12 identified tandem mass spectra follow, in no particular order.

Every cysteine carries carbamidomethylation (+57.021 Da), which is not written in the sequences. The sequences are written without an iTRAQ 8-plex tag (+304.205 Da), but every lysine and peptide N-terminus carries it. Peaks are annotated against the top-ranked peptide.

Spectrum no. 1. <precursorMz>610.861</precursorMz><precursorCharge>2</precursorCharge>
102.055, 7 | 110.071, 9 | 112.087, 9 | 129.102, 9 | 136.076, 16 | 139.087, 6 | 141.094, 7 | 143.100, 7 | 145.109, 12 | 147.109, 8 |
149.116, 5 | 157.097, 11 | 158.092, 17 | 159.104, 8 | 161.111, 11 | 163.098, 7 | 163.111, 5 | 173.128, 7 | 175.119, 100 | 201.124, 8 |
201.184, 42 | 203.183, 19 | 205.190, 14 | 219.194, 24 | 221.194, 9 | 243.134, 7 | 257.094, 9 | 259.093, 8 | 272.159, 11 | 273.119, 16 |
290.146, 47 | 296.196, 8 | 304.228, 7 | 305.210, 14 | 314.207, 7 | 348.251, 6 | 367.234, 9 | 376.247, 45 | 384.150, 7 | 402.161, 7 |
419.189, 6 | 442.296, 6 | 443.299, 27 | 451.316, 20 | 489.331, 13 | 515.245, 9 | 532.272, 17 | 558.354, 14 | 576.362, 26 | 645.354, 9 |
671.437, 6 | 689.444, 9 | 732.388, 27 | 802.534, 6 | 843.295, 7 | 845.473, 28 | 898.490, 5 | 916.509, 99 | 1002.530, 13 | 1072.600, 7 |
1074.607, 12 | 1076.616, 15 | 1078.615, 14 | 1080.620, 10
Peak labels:
y1 +R 175.119
y2 +D 290.146
y3 +E 419.189
y4 +L 532.272
y5 +I 645.354
y6 +S 732.388
y7 +L 845.473
b1 +A 376.247
b2 +L 489.331
b3 +S 576.362
b4 +I 689.444
b5 +L 802.534
y1-17 158.092
y2-17 273.119
y3-17 402.161
y4-17 515.245
b3-18 558.354
b4-18 671.437
a1 348.251
int LS-28 173.128
int LS 201.124
int LE 243.134
int LSI-18 296.196
int LSI 314.207
imm E 102.055
imm R-17 112.087
whole tag 305.210
ID: ALSILEDR
Assignment confidence: 0.99
Mods: only the fixed ones; Neutral mass: 1219.707 Da; Stretches of unproven order: none

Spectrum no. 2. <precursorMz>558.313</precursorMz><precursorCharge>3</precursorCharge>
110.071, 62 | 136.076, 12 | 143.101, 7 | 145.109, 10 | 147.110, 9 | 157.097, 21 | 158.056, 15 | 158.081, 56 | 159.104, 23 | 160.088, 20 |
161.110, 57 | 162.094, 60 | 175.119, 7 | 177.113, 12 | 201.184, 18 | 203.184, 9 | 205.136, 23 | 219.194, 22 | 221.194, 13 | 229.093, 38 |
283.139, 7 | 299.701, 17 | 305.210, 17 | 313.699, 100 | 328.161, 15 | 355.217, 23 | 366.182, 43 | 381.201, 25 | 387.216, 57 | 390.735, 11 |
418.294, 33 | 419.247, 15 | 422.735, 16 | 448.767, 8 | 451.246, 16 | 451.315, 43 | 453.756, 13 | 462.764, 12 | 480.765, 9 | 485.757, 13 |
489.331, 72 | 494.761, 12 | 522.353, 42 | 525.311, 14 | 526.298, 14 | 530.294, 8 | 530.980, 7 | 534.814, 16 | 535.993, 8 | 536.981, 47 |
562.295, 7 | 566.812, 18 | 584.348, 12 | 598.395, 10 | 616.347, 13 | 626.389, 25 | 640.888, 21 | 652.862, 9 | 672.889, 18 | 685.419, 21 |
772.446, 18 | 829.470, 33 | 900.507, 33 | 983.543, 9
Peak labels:
y1 +K 451.315
y2 +A 522.353
y3 +Y 685.419
y4 +S 772.446
y5 +G 829.470
y6 +A 900.507
b1 +I 418.294
b2 +A 489.331
b3 +H 626.389
b3(2+) 313.699
b4(2+) +M[+15.9949] 387.216
b5(2+) +A 422.735
b6(2+) +G 451.246
b7(2+) +S 494.761
y7-64 983.543
b7-18(2+) 485.757
a3 598.395
p-64(3+) 536.981
imm H 110.071
imm Y 136.076
whole tag 305.210
ID: IAHM[+15.9949]AGSYAK
Assignment confidence: 0.99
Mods: oxidation on M4; Neutral mass: 1671.917 Da; Stretches of unproven order: none

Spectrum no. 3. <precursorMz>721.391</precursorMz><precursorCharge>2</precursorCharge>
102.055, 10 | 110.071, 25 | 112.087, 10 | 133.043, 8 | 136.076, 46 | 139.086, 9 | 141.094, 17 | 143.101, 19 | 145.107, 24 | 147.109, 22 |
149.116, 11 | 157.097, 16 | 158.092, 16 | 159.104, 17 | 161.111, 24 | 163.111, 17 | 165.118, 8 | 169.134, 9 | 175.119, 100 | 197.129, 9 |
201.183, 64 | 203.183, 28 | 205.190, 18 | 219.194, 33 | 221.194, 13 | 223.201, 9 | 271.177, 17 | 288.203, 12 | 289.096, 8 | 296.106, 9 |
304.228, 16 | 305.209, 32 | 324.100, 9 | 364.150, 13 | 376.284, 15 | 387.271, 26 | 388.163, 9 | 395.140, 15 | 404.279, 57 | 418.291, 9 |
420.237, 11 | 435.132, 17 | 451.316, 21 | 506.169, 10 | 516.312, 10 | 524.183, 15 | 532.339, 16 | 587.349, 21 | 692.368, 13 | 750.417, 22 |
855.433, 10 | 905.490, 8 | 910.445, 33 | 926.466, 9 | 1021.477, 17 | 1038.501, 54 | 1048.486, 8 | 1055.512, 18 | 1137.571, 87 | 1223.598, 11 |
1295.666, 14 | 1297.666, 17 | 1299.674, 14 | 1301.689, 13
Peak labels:
y1 +R 175.119
y2 +L 288.203
y3 +V 387.271
y4 +E 516.312
y5 +A 587.349
y6 +Y 750.417
y7 +C 910.445
y8 +Q 1038.501
b1 +V 404.279
b2 +Q 532.339
b3 +C 692.368
b4 +Y 855.433
b5 +A 926.466
b6 +E 1055.512
y1-17 158.092
y2-17 271.177
y8-17 1021.477
a1 376.284
int QC 289.096
int CY-28 296.106
int CY 324.100
int YAE 364.150
int CYA 395.140
int CYAE 524.183
imm E 102.055
imm R-17 112.087
imm C(cam) 133.043
imm Y 136.076
ID: VQCYAEVLR
Assignment confidence: 0.99
Mods: only the fixed ones; Neutral mass: 1440.767 Da; Stretches of unproven order: none

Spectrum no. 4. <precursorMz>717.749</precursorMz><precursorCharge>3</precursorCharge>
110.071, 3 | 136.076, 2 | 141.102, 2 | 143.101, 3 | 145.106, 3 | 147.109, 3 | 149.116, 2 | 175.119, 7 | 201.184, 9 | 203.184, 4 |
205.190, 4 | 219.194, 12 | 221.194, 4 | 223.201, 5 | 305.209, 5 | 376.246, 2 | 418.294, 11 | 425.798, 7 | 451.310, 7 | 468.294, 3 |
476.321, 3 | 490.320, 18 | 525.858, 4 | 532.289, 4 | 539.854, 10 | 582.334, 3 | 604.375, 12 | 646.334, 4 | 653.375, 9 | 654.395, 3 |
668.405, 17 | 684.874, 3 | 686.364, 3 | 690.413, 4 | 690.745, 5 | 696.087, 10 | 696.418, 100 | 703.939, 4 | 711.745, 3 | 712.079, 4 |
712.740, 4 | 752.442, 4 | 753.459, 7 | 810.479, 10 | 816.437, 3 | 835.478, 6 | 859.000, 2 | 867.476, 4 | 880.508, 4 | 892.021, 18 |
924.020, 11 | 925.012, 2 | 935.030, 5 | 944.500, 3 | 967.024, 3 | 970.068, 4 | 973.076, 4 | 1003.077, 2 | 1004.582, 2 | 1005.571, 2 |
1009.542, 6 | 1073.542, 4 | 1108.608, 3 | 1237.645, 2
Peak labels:
y1 +R 175.119
y4 +PIM[+15.9949] 532.289
y5 +N 646.334
y7 +VA 816.437
y8 +Q 944.500
y9 +E 1073.542
y12(2+) +KEV 867.476
b1 +L 418.294
b2(2+) +K 425.798
b3(2+) +E 490.320
b4(2+) +V 539.854
b5(2+) +E 604.375
b6(2+) +Q 668.405
b8(2+) +VA 753.459
b9(2+) +N 810.479
b10(2+) +P 859.000
y4-64 468.294
y5-64 582.334
y6-64 653.375
y7-64 752.442
y9-64 1009.542
y10-64 1108.608
y11-64 1237.645
y12-64(2+) 835.478
p-64(3+) 696.418
p-18(3+) 711.745
p-17(3+) 712.079
whole tag 305.209
ID: LKEVEQVANPIM[+15.9949]R
Assignment confidence: 0.99
Mods: oxidation on M12; Neutral mass: 2150.225 Da; Stretches of unproven order: V7-A8, I11-M12

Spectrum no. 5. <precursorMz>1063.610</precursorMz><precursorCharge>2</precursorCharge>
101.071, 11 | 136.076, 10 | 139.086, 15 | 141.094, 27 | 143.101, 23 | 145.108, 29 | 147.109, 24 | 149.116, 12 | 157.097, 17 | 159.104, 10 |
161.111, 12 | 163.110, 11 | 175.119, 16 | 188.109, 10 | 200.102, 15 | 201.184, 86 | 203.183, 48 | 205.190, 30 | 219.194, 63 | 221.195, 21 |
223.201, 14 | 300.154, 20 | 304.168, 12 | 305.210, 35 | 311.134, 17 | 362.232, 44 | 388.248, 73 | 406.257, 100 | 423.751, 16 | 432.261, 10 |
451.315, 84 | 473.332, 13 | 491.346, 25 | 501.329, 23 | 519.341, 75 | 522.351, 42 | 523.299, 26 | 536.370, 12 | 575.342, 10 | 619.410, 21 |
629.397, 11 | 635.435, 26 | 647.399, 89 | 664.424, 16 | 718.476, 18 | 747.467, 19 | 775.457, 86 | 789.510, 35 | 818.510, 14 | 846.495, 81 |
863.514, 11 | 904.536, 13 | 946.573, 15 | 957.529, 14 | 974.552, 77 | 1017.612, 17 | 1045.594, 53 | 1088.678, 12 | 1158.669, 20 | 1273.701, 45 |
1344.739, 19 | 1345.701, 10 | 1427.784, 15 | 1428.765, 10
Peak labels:
y1 +K 451.315
y2 +A 522.351
y3 +L 635.435
b1 +T 406.257
b2 +L 519.341
b3 +Q 647.399
b4 +Q 775.457
b5 +A 846.495
b6 +Q 974.552
b7 +A 1045.594
b8 +L 1158.669
b9 +D 1273.701
b10 +A 1344.739
y4-64 718.476
y5-64 789.510
y6-64 904.536
y7-64 1017.612
b2-18 501.329
b6-17 957.529
a2 491.346
a3 619.410
a4 747.467
int QA 200.102
int ALD 300.154
imm Q 101.071
whole tag 305.210
ID: TLQQAQALDAM[+15.9949]LAK
Assignment confidence: 0.99
Mods: oxidation on M11; Neutral mass: 2125.205 Da; Stretches of unproven order: none

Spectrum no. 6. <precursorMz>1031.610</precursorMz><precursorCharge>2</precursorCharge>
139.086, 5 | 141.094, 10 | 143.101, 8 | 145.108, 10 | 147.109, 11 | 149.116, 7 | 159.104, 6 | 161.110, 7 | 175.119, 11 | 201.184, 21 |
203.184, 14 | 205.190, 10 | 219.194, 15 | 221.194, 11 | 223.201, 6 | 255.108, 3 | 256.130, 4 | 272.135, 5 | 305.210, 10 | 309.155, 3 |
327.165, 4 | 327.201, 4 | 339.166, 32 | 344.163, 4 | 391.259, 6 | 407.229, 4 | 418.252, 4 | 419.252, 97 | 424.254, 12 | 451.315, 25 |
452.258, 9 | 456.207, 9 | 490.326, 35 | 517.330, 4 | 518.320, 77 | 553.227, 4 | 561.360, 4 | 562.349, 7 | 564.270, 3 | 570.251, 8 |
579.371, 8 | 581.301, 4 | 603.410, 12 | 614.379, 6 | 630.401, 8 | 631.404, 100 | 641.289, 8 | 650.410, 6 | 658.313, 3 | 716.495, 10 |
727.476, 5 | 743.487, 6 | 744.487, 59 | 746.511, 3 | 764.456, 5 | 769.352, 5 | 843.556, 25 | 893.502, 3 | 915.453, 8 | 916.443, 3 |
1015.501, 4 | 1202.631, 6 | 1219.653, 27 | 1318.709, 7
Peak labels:
y1 +K 451.315
y2 +Q 579.371
y3 +A 650.410
y4 +N 764.456
y5 +E 893.502
y9 1219.653
y10 +V 1318.709
b1 +N 419.252
b2 +V 518.320
b3 +L 631.404
b4 +I 744.487
b5 +V 843.556
y2-18 561.360
y2-17 562.349
y9-17 1202.631
b3-17 614.379
a1 391.259
a2 490.326
a3 603.410
a4 716.495
int PGT 256.130
int PGTA 327.165
int PGTAE 456.207
int PGTAEN 570.251
whole tag 305.210
ID: NVLIVPGTAENAQK
Assignment confidence: 0.99
Mods: only the fixed ones; Neutral mass: 2061.205 Da; Stretches of unproven order: P6-A9

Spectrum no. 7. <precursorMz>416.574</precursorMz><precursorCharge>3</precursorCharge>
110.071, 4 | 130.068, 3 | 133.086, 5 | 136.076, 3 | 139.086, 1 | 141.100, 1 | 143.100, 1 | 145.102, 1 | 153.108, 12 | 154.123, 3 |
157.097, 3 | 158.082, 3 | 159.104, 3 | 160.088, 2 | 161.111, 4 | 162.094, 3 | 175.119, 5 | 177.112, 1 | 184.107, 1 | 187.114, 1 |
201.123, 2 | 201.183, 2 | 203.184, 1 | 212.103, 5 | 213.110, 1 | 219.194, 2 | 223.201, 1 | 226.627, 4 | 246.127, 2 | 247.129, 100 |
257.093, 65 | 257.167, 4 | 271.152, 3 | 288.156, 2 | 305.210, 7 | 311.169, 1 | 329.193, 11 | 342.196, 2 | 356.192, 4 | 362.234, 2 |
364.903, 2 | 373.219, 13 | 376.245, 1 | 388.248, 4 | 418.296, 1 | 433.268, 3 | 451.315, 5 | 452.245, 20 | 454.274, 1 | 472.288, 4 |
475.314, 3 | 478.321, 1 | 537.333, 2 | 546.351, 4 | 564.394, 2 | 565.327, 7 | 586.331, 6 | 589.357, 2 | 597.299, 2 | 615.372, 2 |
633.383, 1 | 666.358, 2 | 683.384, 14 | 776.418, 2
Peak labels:
y1 +R 175.119
y3 +PT 373.219
y3(2+) 187.114
y4 +V 472.288
y5 +N 586.331
y6 +P 683.384
y6(2+) 342.196
b1 +M[+15.9949] 452.245
b2 +L 565.327
y3-17 356.192
y4-18 454.274
y6-17 666.358
a2 537.333
int PNV 311.169
whole tag 305.210
ID: M[+15.9949]LPNVPTR
Assignment confidence: 0.99
Mods: oxidation on M1; Neutral mass: 1246.700 Da; Stretches of unproven order: P6-T7

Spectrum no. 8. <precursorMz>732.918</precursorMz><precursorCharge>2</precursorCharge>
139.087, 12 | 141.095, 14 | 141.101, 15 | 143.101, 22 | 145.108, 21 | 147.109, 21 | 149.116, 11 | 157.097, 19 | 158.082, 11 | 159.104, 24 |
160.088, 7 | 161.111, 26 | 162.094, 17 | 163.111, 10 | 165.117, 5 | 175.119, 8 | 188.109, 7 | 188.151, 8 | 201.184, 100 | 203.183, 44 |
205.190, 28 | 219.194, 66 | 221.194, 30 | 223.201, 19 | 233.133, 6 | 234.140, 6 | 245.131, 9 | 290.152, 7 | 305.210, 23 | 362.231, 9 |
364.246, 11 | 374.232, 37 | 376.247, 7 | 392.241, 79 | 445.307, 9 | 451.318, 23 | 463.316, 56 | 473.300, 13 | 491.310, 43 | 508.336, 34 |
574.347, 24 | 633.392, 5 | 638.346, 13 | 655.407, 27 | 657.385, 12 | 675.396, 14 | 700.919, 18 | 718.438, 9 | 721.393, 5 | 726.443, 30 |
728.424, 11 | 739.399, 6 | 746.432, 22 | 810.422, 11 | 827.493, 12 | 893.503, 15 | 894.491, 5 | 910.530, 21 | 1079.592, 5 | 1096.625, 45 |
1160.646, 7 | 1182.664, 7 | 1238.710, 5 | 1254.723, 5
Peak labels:
y1 +K 451.318
y2 +G 508.336
y3 +F 655.407
y4 +A 726.443
y5 +T 827.493
b1 +S 392.241
b2 +V 491.310
b3 +M[+15.9949] 638.346
b4 +T 739.399
b5 +A 810.422
y6-64 910.530
b2-18 473.300
b3-64 574.347
b4-64 675.396
b4-18 721.393
b5-64 746.432
b6-64 893.503
a1 364.246
a2 463.316
p-64(2+) 700.919
whole tag 305.210
ID: SVM[+15.9949]TAFGK
Assignment confidence: 0.99
Mods: oxidation on M3; Neutral mass: 1463.821 Da; Stretches of unproven order: none

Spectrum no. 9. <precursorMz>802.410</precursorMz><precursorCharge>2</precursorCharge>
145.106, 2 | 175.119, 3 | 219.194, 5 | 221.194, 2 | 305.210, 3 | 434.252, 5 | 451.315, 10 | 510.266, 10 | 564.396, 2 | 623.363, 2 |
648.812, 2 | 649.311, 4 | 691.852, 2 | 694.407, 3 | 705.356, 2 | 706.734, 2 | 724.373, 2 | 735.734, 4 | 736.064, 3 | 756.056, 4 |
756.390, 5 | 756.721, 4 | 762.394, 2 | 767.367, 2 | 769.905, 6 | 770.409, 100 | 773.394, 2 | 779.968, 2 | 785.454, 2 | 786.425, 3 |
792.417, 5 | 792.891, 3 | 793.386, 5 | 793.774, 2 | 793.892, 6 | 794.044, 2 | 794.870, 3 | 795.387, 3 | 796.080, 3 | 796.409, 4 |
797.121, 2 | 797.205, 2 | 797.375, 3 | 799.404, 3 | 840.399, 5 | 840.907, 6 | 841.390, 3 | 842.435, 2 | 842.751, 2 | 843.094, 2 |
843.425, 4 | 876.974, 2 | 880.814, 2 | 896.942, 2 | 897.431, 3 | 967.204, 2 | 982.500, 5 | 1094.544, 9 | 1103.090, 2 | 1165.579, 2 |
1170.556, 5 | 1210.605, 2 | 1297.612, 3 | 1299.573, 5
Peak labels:
y1 +R 175.119
y4 +AYT 510.266
y9 1170.556
b1 +E 434.252
b3 +WM[+15.9949] 767.367
b6 +LVD 1094.544
b7 +A 1165.579
p-64(2+) 770.409
p-17(2+) 793.892
whole tag 305.210
ID: EWM[+15.9949]LVDAYTR
Assignment confidence: 0.90
Mods: oxidation on M3; Neutral mass: 1602.805 Da; Stretches of unproven order: W2-M3, L4-D6, Y8-T9

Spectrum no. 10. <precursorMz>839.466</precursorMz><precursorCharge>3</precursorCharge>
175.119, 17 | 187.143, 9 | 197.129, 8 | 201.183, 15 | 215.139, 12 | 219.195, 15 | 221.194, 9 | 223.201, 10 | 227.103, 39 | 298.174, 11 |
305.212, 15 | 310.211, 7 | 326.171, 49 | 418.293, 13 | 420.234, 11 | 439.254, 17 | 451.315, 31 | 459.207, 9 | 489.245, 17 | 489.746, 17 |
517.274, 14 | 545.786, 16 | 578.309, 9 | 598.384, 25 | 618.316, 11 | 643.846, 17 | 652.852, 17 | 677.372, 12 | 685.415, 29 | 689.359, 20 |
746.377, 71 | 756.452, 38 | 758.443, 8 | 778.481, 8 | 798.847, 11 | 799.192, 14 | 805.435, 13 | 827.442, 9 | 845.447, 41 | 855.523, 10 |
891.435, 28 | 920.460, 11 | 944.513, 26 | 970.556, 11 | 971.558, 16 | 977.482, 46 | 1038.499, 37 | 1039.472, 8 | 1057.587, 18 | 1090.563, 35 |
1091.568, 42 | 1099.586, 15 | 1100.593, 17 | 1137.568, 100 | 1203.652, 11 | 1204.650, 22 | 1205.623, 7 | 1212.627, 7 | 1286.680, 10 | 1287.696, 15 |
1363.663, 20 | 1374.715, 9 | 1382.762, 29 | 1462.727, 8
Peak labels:
y1 +K 451.315
y2 +F 598.384
y3 +S 685.415
y4 +A 756.452
y5 +V 855.523
y6 +D 970.556
y7 +E 1099.586
b1 +D 420.234
b3 +AS 578.309
b4 +V 677.372
b5 +Q 805.435
b6 +D 920.460
b7 +G 977.482
b8 +L 1090.563
b9 +L 1203.652
b10-18 1286.680
int TIED 459.207
whole tag 305.212
b8 M+1 1091.568
y7 M+1 1100.593
ID: DASVQDGLLTIEDVASFK
Assignment confidence: 0.99
Mods: only the fixed ones; Neutral mass: 2515.376 Da; Stretches of unproven order: A2-S3, T10-I11

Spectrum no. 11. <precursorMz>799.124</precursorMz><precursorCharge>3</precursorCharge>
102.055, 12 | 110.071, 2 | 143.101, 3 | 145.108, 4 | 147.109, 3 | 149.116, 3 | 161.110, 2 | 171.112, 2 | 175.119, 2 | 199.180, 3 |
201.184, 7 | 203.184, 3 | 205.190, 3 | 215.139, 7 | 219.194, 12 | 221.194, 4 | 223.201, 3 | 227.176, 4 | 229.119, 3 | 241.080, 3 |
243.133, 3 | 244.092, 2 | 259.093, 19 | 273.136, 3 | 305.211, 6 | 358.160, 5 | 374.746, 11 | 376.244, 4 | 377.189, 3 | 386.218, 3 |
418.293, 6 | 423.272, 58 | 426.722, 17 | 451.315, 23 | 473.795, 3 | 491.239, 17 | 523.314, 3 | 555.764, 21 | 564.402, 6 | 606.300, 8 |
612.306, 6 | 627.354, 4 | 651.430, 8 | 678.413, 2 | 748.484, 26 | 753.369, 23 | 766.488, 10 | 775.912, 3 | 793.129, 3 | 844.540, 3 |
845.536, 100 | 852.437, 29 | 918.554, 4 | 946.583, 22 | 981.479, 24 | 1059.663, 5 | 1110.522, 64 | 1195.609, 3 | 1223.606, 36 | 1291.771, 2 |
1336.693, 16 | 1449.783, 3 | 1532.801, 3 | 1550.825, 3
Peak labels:
y1 +K 451.315
y2 +L 564.402
y3 +S 651.430
y4 +P 748.484
y4(2+) 374.746
y5 +P 845.536
y5(2+) 423.272
y6 +T 946.583
y6(2+) 473.795
y7 +L 1059.663
b1 +A 376.244
b3 +DD 606.300
b4 +F 753.369
b5 +V 852.437
b6 +E 981.479
b7 +E 1110.522
b8 +L 1223.606
b9 +L 1336.693
b10 +L 1449.783
b11 +T 1550.825
b11-18 1532.801
a8 1195.609
int LL-28 199.180
int LT 215.139
int LL 227.176
int VE 229.119
int EE-18 241.080
int EL 243.133
int EE 259.093
int VEE 358.160
imm E 102.055
whole tag 305.211
ID: ADDFVEELLLTPPSLK
Assignment confidence: 0.99
Mods: only the fixed ones; Neutral mass: 2394.350 Da; Stretches of unproven order: none

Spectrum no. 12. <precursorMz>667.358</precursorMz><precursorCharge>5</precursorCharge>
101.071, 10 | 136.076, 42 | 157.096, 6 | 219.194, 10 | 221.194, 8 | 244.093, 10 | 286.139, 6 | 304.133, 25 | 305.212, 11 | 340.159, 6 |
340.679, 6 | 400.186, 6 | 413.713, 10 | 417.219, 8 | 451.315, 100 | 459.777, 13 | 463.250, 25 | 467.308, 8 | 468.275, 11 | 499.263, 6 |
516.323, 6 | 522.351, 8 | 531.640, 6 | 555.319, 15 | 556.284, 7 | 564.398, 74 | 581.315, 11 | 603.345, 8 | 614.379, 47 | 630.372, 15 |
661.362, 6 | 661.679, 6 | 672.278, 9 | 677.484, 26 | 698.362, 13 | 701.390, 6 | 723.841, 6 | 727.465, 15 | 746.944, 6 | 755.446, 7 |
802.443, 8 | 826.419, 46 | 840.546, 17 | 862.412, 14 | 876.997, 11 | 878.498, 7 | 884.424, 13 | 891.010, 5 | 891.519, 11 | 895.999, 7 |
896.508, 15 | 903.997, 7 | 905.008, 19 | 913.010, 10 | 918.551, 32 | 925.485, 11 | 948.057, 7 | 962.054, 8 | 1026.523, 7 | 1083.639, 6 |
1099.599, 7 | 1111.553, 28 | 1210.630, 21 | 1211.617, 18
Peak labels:
y1 +K 451.315
y2 +L 564.398
y3 +L 677.484
y4 +Y 840.546
y6 +DQ 1083.639
b1 +Y 468.275
b3 +TE 698.362
b4 +Q 826.419
b5 +V 925.485
b7 +AD 1111.553
b8 +V 1210.630
int VG 157.096
int DQ 244.093
int VAD 286.139
int PAGN 340.159
imm Q 101.071
imm Y 136.076
whole tag 305.212
ID: YTEQVADVPAGNTCALVGVDQYLLK
Assignment confidence: 0.90
Mods: only the fixed ones; Neutral mass: 3331.754 Da; Stretches of unproven order: T2-E3, A6-D7, P9-V19, D20-Q21

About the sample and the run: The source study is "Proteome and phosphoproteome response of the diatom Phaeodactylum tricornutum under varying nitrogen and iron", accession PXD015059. Species of origin: Phaeodactylum tricornutum. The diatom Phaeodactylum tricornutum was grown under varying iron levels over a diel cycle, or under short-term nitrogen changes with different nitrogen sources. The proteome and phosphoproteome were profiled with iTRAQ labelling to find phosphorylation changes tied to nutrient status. The protease here was trypsin. The instrument used was LTQ Orbitrap Velos.